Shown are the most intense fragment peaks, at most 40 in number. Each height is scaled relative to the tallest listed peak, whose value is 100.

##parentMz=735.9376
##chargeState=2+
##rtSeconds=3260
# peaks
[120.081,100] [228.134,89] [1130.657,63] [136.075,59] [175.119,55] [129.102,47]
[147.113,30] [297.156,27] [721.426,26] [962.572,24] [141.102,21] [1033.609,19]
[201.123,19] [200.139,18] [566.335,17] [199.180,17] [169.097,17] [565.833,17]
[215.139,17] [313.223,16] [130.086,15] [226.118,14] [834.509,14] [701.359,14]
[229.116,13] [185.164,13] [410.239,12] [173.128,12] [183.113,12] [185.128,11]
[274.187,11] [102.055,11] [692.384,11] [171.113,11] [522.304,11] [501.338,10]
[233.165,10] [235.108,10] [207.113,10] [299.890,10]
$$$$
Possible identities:
1. GGLIPAGAIGYAIGIK (prob. 99%)
Modified residues: none | Mass error: +0.0 ppm | Precursor neutral mass: 1469.861 Da
Explained peaks: 147.113 y1 | 501.338 y5 | 721.426 y7 | 834.509 y8 | 962.572 y10 | 1033.609 y11 | 1130.657 y12 | 565.833 y12^2+ | 228.134 b3 | 566.335 b7 | 129.102 y1-18 | 130.086 y1-17 | 200.139 a3 | 141.102 int PA-28 | 169.097 int PA | 171.113 int GL | 185.128 int AI | 207.113 int YA-28 | 226.118 int PAG | 235.108 int YA | 297.156 int PAGA | 410.239 int PAGAI | 136.075 imm. Y

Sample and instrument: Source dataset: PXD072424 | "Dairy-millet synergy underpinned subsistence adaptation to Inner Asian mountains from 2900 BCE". Experimental condition: organism: Homo sapiens; material: dental calculus; extract: EDTA demineralization, FASP tryptic digest. The enzyme used for digestion was trypsin. The peptides were measured on Q Exactive HF.